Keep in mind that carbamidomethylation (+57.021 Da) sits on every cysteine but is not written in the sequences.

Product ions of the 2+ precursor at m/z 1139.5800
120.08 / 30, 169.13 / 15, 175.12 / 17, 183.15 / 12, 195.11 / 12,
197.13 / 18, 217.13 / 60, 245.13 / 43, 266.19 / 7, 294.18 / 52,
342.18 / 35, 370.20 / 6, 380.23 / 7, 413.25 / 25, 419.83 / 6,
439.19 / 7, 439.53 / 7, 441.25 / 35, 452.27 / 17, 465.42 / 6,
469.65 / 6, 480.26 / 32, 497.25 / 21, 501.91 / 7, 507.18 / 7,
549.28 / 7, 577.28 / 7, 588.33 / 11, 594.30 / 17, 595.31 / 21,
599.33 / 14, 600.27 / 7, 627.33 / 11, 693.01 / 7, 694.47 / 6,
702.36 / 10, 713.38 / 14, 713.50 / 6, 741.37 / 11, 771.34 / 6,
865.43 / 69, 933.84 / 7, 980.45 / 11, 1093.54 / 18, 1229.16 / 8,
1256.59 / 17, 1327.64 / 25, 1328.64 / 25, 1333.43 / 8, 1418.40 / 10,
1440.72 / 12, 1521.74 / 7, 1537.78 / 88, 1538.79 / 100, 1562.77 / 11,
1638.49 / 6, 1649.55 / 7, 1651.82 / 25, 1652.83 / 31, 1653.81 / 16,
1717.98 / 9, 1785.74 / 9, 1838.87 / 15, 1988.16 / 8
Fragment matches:
Imm-F: 120.08
int PV-CO: 169.13
y1: 175.12
int PP: 195.11
int PV: 197.13
a2: 217.13
b2: 245.13
int PPV: 294.18
b3: 342.18
a4: 413.25
b4: 441.25
int PPVW: 480.26
int PVWN: 497.25
int DYNN: 507.18
y4: 588.33
int PPVWN: 594.30
a5: 599.33
b5: 627.33
y5: 702.36
a6: 713.38
b6: 741.37
y6: 865.43
y7: 980.45
y8: 1093.54
y9: 1256.59
y10: 1327.64
y10 isotope: 1328.64
y11: 1440.72
y12: 1537.78
y12 isotope: 1538.79
y13: 1651.82
y13 isotope: 1652.83
Candidates, best first:
1. FPPVWNPIAYLDYNNLWR, 99%
Modifications: none
Formula: C112H152N26O26
Mass error: +3.7 ppm
Explained intensity: 77%
Bond coverage: 14 of 17
Organism: Homo sapiens
Neutral mass: 2277.145 Da

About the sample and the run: The biological source of the sample is Homo sapiens. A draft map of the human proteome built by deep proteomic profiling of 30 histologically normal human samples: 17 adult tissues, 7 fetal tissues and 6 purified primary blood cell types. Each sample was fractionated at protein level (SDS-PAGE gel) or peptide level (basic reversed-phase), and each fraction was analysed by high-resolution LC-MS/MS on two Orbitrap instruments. Sample conditions: clinical group: histologically normal; time: fetal; material: placenta; extract: basic reversed-phase peptide fractionation; method: basic reversed-phase fractionation, LTQ Orbitrap Elite; fraction: 02. Fragmented by HCD.